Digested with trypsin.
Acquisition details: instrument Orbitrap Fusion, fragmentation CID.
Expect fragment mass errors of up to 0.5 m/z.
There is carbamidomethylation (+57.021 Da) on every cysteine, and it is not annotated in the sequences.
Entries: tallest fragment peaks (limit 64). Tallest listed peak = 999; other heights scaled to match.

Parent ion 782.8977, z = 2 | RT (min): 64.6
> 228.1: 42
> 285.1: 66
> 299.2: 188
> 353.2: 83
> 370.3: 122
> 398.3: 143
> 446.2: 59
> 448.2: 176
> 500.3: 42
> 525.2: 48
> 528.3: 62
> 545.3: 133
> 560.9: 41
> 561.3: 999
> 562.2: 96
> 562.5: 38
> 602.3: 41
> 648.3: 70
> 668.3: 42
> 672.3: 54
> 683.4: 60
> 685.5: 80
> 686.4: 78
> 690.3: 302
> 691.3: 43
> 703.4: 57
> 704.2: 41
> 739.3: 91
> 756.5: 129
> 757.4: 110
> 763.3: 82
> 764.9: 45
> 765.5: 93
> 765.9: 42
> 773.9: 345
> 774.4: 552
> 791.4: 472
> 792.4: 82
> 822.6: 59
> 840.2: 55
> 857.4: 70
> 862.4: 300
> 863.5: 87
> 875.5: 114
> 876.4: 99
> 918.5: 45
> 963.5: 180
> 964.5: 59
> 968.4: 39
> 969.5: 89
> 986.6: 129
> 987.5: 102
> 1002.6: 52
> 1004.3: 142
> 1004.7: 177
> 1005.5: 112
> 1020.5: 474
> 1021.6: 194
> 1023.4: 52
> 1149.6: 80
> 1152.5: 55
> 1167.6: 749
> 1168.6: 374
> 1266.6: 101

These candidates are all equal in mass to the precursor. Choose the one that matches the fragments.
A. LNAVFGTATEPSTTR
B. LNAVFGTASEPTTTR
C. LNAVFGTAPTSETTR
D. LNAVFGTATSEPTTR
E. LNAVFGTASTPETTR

A = LNAVFGTATEPSTTR.

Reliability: confident, 99%
Annotation:
* 228.1 = b2
* 299.2 = b3
* 370.3 = a4
* 398.3 = b4
* 446.2 = y4-H2O
* 528.3 = b5-NH3
* 545.3 = b5
* 561.3 = y5
* 562.2 = y5 13C
* 602.3 = b6
* 672.3 = y6-H2O
* 685.5 = b7-H2O
* 690.3 = y6
* 691.3 = y6 13C
* 703.4 = b7
* 756.5 = b8-H2O
* 773.9 = prec-H2O++
* 791.4 = y7
* 792.4 = y7 13C
* 857.4 = b9-H2O
* 862.4 = y8
* 863.5 = y8 13C
* 875.5 = b9
* 963.5 = y9
* 964.5 = y9 13C
* 986.6 = b10-H2O
* 1002.6 = y10-H2O
* 1004.7 = b10
* 1005.5 = b10 13C
* 1020.5 = y10
* 1021.6 = y10 13C
* 1149.6 = y11-H2O
* 1167.6 = y11
* 1168.6 = y11 13C
* 1266.6 = y12